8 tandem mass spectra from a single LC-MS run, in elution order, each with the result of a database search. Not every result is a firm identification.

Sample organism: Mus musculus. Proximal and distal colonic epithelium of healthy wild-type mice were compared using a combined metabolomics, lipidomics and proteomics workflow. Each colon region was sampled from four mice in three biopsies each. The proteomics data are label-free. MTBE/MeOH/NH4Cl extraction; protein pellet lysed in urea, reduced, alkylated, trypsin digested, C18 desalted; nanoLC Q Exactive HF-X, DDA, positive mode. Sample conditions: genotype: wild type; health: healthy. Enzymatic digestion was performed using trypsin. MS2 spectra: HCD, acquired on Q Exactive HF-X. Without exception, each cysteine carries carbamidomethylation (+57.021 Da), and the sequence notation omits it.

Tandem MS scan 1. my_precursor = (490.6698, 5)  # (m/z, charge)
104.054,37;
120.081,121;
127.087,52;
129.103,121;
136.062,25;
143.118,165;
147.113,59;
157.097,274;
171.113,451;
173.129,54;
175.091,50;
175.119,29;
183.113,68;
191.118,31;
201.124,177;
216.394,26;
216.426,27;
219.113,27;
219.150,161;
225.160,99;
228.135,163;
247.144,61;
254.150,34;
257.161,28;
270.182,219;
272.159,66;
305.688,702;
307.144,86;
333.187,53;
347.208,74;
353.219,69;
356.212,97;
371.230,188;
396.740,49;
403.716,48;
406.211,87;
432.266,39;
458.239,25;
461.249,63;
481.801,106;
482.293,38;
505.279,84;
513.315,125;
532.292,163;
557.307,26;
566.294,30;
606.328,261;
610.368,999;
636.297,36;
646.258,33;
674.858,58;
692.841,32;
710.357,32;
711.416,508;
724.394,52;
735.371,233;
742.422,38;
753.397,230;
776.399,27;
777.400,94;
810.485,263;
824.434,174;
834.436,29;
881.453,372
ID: MERPGPGIKPGEVVATSPLPCKK as its M+1 isotope
Conf.: toss-up, 50%
Not ruled out: none of these (toss-up, 50%)
Interpreted peaks:
104.054,37 = immonium M;
120.081,121 = ?;
127.087,52 = ?;
129.103,121 = y1-H2O;
136.062,25 = ?;
143.118,165 = ?;
147.113,59 = y1;
157.097,274 = ?;
171.113,451 = ?;
173.129,54 = ?;
175.091,50 = ?;
175.119,29 = ?;
183.113,68 = ?;
191.118,31 = ?;
201.124,177 = ?;
216.394,26 = ?;
216.426,27 = ?;
219.113,27 = ?;
219.150,161 = ?;
225.160,99 = ?;
228.135,163 = ?;
247.144,61 = ?;
254.150,34 = ?;
257.161,28 = ?;
270.182,219 = ?;
272.159,66 = ?;
305.688,702 = ?;
307.144,86 = ?;
333.187,53 = ?;
347.208,74 = ?;
353.219,69 = ?;
356.212,97 = ?;
371.230,188 = ?;
396.740,49 = ?;
403.716,48 = ?;
406.211,87 = ?;
432.266,39 = ?;
458.239,25 = ?;
461.249,63 = ?;
481.801,106 = ?;
482.293,38 = ?;
505.279,84 = ?;
513.315,125 = ?;
532.292,163 = y4;
557.307,26 = ?;
566.294,30 = ?;
606.328,261 = ?;
610.368,999 = ?;
636.297,36 = ?;
646.258,33 = ?;
674.858,58 = b13^2+;
692.841,32 = ?;
710.357,32 = ?;
711.416,508 = ?;
724.394,52 = b14^2+;
735.371,233 = ?;
742.422,38 = y6;
753.397,230 = ?;
776.399,27 = ?;
777.400,94 = ?;
810.485,263 = ?;
824.434,174 = ?;
834.436,29 = ?;
881.453,372 = ?

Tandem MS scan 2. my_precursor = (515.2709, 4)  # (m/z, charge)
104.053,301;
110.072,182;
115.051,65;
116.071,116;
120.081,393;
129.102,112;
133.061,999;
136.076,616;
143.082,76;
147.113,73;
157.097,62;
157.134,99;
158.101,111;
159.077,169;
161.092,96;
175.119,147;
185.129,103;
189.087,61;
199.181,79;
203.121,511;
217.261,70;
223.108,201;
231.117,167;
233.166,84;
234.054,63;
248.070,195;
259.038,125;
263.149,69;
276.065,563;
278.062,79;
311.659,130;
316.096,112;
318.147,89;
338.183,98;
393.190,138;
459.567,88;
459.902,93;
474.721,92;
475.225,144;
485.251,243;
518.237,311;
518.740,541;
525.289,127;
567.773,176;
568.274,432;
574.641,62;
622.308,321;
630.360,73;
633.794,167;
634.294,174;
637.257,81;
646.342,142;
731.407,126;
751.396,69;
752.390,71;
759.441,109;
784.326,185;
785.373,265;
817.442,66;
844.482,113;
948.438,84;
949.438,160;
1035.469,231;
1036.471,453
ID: not identified

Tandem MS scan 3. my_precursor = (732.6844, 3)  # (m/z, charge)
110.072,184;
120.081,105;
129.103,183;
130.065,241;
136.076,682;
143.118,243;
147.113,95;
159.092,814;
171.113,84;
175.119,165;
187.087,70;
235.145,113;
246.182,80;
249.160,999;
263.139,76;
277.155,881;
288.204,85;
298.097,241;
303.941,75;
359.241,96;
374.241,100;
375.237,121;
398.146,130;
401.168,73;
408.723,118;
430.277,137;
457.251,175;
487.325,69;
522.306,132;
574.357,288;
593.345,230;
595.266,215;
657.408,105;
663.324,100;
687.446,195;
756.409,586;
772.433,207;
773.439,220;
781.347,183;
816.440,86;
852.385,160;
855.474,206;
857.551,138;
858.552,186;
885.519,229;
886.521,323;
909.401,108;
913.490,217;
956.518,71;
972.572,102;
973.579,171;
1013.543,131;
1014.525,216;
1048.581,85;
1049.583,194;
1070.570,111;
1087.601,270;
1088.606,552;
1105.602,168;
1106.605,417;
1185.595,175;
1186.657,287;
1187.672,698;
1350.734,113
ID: HCPSLWAGTN(deam)GGTVYAFSLR as its M+1 isotope
Conf.: very likely, 90%
Interpreted peaks:
110.072,184 = immonium H;
120.081,105 = immonium F;
129.103,183 = ?;
130.065,241 = ?;
136.076,682 = immonium Y;
143.118,243 = ?;
147.113,95 = ?;
159.092,814 = immonium W;
171.113,84 = ?;
175.119,165 = y1;
187.087,70 = ?;
235.145,113 = ?;
246.182,80 = ?;
249.160,999 = ?;
263.139,76 = ?;
277.155,881 = ?;
288.204,85 = y2;
298.097,241 = b2;
303.941,75 = ?;
359.241,96 = ?;
374.241,100 = ?;
375.237,121 = y3;
398.146,130 = ?;
401.168,73 = ?;
408.723,118 = ?;
430.277,137 = ?;
457.251,175 = ?;
487.325,69 = ?;
522.306,132 = y4;
574.357,288 = ?;
593.345,230 = y5;
595.266,215 = b5;
657.408,105 = ?;
663.324,100 = y13-H2O^2+;
687.446,195 = ?;
756.409,586 = y6;
772.433,207 = ?;
773.439,220 = ?;
781.347,183 = b6;
816.440,86 = ?;
852.385,160 = b7;
855.474,206 = y7;
857.551,138 = ?;
858.552,186 = ?;
885.519,229 = ?;
886.521,323 = ?;
909.401,108 = b8;
913.490,217 = ?;
956.518,71 = y8;
972.572,102 = ?;
973.579,171 = ?;
1013.543,131 = y9;
1014.525,216 = ?;
1048.581,85 = ?;
1049.583,194 = ?;
1070.570,111 = y10;
1087.601,270 = ?;
1088.606,552 = ?;
1105.602,168 = ?;
1106.605,417 = ?;
1185.595,175 = y11;
1186.657,287 = ?;
1187.672,698 = ?;
1350.734,113 = ?

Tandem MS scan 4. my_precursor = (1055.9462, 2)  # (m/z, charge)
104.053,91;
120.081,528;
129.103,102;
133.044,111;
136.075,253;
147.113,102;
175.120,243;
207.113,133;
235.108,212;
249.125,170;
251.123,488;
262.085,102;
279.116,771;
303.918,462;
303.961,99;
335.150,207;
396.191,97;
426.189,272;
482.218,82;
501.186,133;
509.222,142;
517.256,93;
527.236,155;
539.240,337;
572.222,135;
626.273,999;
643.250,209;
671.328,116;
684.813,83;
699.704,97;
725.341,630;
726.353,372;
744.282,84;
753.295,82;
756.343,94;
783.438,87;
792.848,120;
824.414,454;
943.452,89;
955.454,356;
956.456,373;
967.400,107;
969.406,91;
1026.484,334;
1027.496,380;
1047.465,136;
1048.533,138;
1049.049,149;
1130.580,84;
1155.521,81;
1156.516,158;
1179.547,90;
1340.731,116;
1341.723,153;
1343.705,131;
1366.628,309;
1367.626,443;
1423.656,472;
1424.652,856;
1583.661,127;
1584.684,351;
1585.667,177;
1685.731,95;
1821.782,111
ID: MFFTCGPN(deam)EAMVVSGFCR
Conf.: likely, 80%
Not ruled out: none of these (long shot, 20%)
Interpreted peaks:
104.053,91 = immonium M;
120.081,528 = immonium F;
129.103,102 = ?;
133.044,111 = immonium C(cam);
136.075,253 = ?;
147.113,102 = ?;
175.120,243 = y1;
207.113,133 = ?;
235.108,212 = ?;
249.125,170 = internal FT;
251.123,488 = a2;
262.085,102 = internal TC;
279.116,771 = b2;
303.918,462 = ?;
303.961,99 = ?;
335.150,207 = y2;
396.191,97 = internal FFT;
426.189,272 = b3;
482.218,82 = y3;
501.186,133 = ?;
509.222,142 = b4-H2O;
517.256,93 = ?;
527.236,155 = b4;
539.240,337 = y4;
572.222,135 = ?;
626.273,999 = y5;
643.250,209 = ?;
671.328,116 = ?;
684.813,83 = ?;
699.704,97 = ?;
725.341,630 = y6;
726.353,372 = ?;
744.282,84 = b6;
753.295,82 = ?;
756.343,94 = ?;
783.438,87 = ?;
792.848,120 = y14^2+;
824.414,454 = y7;
943.452,89 = ?;
955.454,356 = y8;
956.456,373 = y8 iso1;
967.400,107 = ?;
969.406,91 = ?;
1026.484,334 = y9;
1027.496,380 = y9 iso1;
1047.465,136 = ?;
1048.533,138 = ?;
1049.049,149 = ?;
1130.580,84 = ?;
1155.521,81 = y10;
1156.516,158 = ?;
1179.547,90 = ?;
1340.731,116 = ?;
1341.723,153 = ?;
1343.705,131 = ?;
1366.628,309 = ?;
1367.626,443 = y12;
1423.656,472 = ?;
1424.652,856 = y13;
1583.661,127 = ?;
1584.684,351 = y14;
1585.667,177 = ?;
1685.731,95 = y15;
1821.782,111 = ?

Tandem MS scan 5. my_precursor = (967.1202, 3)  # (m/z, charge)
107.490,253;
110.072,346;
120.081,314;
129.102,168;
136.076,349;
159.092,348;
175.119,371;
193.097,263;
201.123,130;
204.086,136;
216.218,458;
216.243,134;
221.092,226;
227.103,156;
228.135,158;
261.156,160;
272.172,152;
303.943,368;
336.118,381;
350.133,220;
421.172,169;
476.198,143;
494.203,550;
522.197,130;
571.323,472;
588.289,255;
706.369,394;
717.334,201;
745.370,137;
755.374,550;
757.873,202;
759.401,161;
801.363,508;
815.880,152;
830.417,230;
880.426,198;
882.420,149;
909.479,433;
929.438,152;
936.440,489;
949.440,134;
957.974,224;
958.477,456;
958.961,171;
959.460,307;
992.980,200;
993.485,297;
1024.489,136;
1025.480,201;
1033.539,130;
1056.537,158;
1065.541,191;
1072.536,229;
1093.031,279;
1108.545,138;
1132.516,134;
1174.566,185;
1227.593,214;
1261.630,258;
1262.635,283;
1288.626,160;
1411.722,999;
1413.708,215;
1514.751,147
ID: GYEAMYSLLGNAN(deam)GAVCAFPFKFENK
Conf.: likely, 70%
Not ruled out: GYEAMYSLLGN(deam)ANGAVCAFPFKFENK (long shot, 15%); none of these (long shot, 15%)
The site of the modification is ambiguous.
Interpreted peaks (best match):
107.490,253 = ?;
110.072,346 = ?;
120.081,314 = immonium F;
129.102,168 = y1-H2O;
136.076,349 = immonium Y;
159.092,348 = ?;
175.119,371 = ?;
193.097,263 = a2;
201.123,130 = ?;
204.086,136 = ?;
216.218,458 = ?;
216.243,134 = ?;
221.092,226 = b2;
227.103,156 = ?;
228.135,158 = internal GAV;
261.156,160 = y2;
272.172,152 = ?;
303.943,368 = ?;
336.118,381 = ?;
350.133,220 = b3;
421.172,169 = b4;
476.198,143 = ?;
494.203,550 = ?;
522.197,130 = ?;
571.323,472 = ?;
588.289,255 = ?;
706.369,394 = ?;
717.334,201 = ?;
745.370,137 = ?;
755.374,550 = ?;
757.873,202 = y13^2+;
759.401,161 = ?;
801.363,508 = ?;
815.880,152 = ?;
830.417,230 = ?;
880.426,198 = ?;
882.420,149 = ?;
909.479,433 = y7;
929.438,152 = ?;
936.440,489 = y17^2+;
949.440,134 = ?;
957.974,224 = ?;
958.477,456 = ?;
958.961,171 = ?;
959.460,307 = ?;
992.980,200 = y18^2+;
993.485,297 = y18^2+ iso1;
1024.489,136 = ?;
1025.480,201 = ?;
1033.539,130 = ?;
1056.537,158 = y8;
1065.541,191 = ?;
1072.536,229 = ?;
1093.031,279 = y20^2+;
1108.545,138 = ?;
1132.516,134 = ?;
1174.566,185 = y21^2+;
1227.593,214 = ?;
1261.630,258 = ?;
1262.635,283 = ?;
1288.626,160 = ?;
1411.722,999 = ?;
1413.708,215 = ?;
1514.751,147 = y13

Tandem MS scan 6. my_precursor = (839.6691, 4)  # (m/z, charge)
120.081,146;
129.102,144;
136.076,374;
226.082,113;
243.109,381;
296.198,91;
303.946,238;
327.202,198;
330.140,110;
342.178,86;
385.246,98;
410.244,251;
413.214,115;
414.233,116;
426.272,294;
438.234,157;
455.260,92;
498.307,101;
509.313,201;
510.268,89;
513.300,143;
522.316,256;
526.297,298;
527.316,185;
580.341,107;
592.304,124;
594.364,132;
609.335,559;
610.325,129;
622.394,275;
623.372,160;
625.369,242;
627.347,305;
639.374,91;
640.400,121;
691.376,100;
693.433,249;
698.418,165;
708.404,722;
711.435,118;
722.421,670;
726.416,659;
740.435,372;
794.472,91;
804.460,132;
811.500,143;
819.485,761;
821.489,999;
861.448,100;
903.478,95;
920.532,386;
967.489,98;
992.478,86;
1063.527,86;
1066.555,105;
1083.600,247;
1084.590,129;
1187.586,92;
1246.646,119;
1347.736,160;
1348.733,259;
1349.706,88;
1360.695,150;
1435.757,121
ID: GKSQAFLEMASEEAAVTMINYYTPVTPHLR as its M+1 isotope
Conf.: very likely, 90%
Interpreted peaks:
120.081,146 = immonium F;
129.102,144 = ?;
136.076,374 = immonium Y;
226.082,113 = ?;
243.109,381 = ?;
296.198,91 = ?;
303.946,238 = ?;
327.202,198 = ?;
330.140,110 = ?;
342.178,86 = ?;
385.246,98 = ?;
410.244,251 = y7^2+;
413.214,115 = ?;
414.233,116 = ?;
426.272,294 = ?;
438.234,157 = ?;
455.260,92 = ?;
498.307,101 = ?;
509.313,201 = ?;
510.268,89 = ?;
513.300,143 = ?;
522.316,256 = y4;
526.297,298 = ?;
527.316,185 = ?;
580.341,107 = ?;
592.304,124 = ?;
594.364,132 = ?;
609.335,559 = ?;
610.325,129 = ?;
622.394,275 = ?;
623.372,160 = y5;
625.369,242 = ?;
627.347,305 = ?;
639.374,91 = ?;
640.400,121 = ?;
691.376,100 = ?;
693.433,249 = ?;
698.418,165 = ?;
708.404,722 = ?;
711.435,118 = ?;
722.421,670 = y6;
726.416,659 = ?;
740.435,372 = ?;
794.472,91 = ?;
804.460,132 = ?;
811.500,143 = ?;
819.485,761 = y7;
821.489,999 = ?;
861.448,100 = b8;
903.478,95 = ?;
920.532,386 = y8;
967.489,98 = ?;
992.478,86 = b9;
1063.527,86 = b10;
1066.555,105 = y9-NH3;
1083.600,247 = y9;
1084.590,129 = ?;
1187.586,92 = ?;
1246.646,119 = y10;
1347.736,160 = ?;
1348.733,259 = ?;
1349.706,88 = ?;
1360.695,150 = y11;
1435.757,121 = ?

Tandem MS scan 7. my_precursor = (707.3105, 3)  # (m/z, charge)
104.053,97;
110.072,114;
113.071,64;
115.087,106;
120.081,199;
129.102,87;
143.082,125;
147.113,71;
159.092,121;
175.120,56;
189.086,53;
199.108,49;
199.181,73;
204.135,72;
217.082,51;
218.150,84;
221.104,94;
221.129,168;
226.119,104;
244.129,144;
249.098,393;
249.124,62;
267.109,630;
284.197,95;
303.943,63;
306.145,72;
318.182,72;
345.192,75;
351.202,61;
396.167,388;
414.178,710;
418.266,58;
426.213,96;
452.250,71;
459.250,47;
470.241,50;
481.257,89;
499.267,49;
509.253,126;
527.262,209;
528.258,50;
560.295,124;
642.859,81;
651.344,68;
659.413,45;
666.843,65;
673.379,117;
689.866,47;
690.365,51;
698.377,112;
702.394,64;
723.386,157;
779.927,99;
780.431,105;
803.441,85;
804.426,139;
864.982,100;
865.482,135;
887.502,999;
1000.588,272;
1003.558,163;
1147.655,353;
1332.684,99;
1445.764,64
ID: unidentified

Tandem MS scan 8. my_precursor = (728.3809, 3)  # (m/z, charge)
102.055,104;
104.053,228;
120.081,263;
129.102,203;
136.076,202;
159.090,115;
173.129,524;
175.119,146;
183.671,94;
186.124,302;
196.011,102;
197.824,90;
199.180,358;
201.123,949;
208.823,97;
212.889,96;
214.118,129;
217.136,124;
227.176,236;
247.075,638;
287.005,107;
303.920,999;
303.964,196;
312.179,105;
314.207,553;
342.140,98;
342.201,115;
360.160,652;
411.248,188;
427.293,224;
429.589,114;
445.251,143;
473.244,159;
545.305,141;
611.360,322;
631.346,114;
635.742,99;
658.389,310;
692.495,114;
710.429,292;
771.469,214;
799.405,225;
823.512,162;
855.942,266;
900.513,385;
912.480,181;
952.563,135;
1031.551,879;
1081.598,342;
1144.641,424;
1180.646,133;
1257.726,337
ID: MDILLN(deam)GNMVEELVTVVHR
Conf.: likely, 70%
Not ruled out: MDILLNGN(deam)MVEELVTVVHR (long shot, 20%)
The site of the modification is ambiguous.
Interpreted peaks (best match):
102.055,104 = immonium E;
104.053,228 = immonium M;
120.081,263 = ?;
129.102,203 = ?;
136.076,202 = ?;
159.090,115 = ?;
173.129,524 = ?;
175.119,146 = y1;
183.671,94 = ?;
186.124,302 = ?;
196.011,102 = ?;
197.824,90 = ?;
199.180,358 = ?;
201.123,949 = ?;
208.823,97 = ?;
212.889,96 = ?;
214.118,129 = ?;
217.136,124 = ?;
227.176,236 = ?;
247.075,638 = b2;
287.005,107 = ?;
303.920,999 = ?;
303.964,196 = ?;
312.179,105 = y2;
314.207,553 = internal LVT;
342.140,98 = ?;
342.201,115 = internal DIL;
360.160,652 = b3;
411.248,188 = y3;
427.293,224 = ?;
429.589,114 = ?;
445.251,143 = ?;
473.244,159 = b4;
545.305,141 = ?;
611.360,322 = y5;
631.346,114 = ?;
635.742,99 = ?;
658.389,310 = ?;
692.495,114 = ?;
710.429,292 = y6;
771.469,214 = ?;
799.405,225 = y14^2+;
823.512,162 = y7;
855.942,266 = y15^2+;
900.513,385 = ?;
912.480,181 = y16^2+;
952.563,135 = y8;
1031.551,879 = ?;
1081.598,342 = y9;
1144.641,424 = ?;
1180.646,133 = y10;
1257.726,337 = ?